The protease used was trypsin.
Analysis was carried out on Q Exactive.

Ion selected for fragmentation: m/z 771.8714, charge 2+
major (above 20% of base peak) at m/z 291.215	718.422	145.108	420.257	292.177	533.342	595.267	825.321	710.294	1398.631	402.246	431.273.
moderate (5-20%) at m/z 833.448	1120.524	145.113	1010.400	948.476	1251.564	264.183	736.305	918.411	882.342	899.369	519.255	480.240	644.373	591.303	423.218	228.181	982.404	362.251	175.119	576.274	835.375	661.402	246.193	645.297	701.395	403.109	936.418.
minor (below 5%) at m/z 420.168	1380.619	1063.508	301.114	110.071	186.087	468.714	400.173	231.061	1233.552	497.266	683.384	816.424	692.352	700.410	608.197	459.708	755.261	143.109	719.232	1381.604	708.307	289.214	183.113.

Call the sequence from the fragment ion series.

The precursor at m/z 771.8714 with charge 2+ has a neutral mass of 1541.728 Da.

In the y series, reading runs from the C-terminus and begins at water plus a proton (19.018):
y1 291.215: +272.197 = K(+144.10)
y2 420.257: +129.042 = E
y3 533.342: +113.085 = L/I
y4 661.402: +128.060 = Q
y5 718.422: +57.020 = G
y6 833.448: +115.026 = D
y7 948.476: +115.028 = D
y8 1063.508: +115.032 = D
y9 1120.524: +57.016 = G
y10 1251.564: +131.040 = M
Spacing between the final y ion and MH+: 291.17 = F with the terminal +144.10

Series: b; read from: N-terminus; start: a proton (1.007):
b1 292.177: +291.170 = F with the terminal +144.10
b2 423.218: +131.041 = M
b3 480.240: +57.022 = G
b4 595.267: +115.027 = D
b5 710.294: +115.027 = D
b6 825.321: +115.027 = D
b7 882.342: +57.021 = G
b8 1010.400: +128.058 = Q
The whole peptide (MH+ - H2O) lies 514.32 above the last b ion, matching a gap that this step does not resolve

We match the spectrum to [iTRAQ4plex]-FMGDDDGQLEK[iTRAQ4plex], calculated mass 1541.728 Da. Note that the steps do not separate L from I.

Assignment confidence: very high, 99%
Fragment annotation:
| m/z | ion |
|---|---|
| 291.215 | y1 +K[iTRAQ4plex] |
| 420.257 | y2 +E |
| 533.342 | y3 +L |
| 661.402 | y4 +Q |
| 718.422 | y5 +G |
| 833.448 | y6 +D |
| 948.476 | y7 +D |
| 1063.508 | y8 +D |
| 1120.524 | y9 +G |
| 1251.564 | y10 +M |
| 292.177 | b1 +[iTRAQ4plex]-F |
| 423.218 | b2 +M |
| 480.240 | b3 +G |
| 595.267 | b4 +D |
| 710.294 | b5 +D |
| 825.321 | b6 +D |
| 882.342 | b7 +G |
| 1010.400 | b8 +Q |
| 402.246 | y2-H2O |
| 644.373 | y4-NH3 |
| 700.410 | y5-H2O |
| 701.395 | y5-NH3 |
| 816.424 | y6-NH3 |
| 1233.552 | y10-H2O |
| 264.183 | a1 |
| 982.404 | a8 |
| 186.087 | internal GQ |
| 231.061 | internal DD |
| 301.114 | internal DGQ |
| 403.109 | internal GDDD |
| 145.108 | cleaved tag |